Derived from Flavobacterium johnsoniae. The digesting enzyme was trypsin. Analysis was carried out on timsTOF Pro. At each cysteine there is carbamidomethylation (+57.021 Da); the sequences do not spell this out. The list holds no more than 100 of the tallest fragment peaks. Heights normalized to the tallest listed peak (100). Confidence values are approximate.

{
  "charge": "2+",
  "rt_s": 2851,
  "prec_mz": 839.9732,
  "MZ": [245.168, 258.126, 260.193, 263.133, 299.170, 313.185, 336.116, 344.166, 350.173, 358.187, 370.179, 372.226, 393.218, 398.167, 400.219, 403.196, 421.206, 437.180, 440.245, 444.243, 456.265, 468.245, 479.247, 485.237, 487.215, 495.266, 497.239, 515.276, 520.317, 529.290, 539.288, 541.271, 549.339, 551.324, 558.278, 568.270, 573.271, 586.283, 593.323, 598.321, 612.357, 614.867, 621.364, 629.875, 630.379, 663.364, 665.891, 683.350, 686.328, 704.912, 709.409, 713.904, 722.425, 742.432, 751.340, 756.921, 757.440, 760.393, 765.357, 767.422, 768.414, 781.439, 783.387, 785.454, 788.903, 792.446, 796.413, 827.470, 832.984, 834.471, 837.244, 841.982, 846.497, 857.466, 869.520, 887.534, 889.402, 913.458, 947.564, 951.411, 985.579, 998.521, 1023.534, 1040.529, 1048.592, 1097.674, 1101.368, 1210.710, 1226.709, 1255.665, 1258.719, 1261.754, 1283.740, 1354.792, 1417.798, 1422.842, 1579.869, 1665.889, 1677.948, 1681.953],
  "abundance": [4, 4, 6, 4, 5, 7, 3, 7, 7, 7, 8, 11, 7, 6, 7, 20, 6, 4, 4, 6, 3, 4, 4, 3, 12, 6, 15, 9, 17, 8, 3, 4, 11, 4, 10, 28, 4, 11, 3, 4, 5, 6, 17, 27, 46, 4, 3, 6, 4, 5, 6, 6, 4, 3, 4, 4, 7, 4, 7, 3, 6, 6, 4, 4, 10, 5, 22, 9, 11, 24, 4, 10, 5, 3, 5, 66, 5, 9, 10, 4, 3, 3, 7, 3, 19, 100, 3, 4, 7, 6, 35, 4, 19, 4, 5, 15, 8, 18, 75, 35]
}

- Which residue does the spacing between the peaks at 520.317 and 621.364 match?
  The spacing of 101.047 matches threonine (T), whose residue mass is 101.048.

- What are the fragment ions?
  260.193	y2 +LK
520.317	y4 +PY
621.364	y5 +T
834.471	y7 +NV
947.564	y8 +I
1048.592	y9 +T
1258.719	y11 +PI
629.875	y11++
1579.869	y14 +YSA
350.173	b3 +VYS
421.206	b4 +A
781.439	y14-H2O++
403.196	b4-H2O
827.470	b8-H2O

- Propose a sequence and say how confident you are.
  VYSAPITINVTPYLK
Certainty: confident, 99%

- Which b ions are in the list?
  b3 and b4.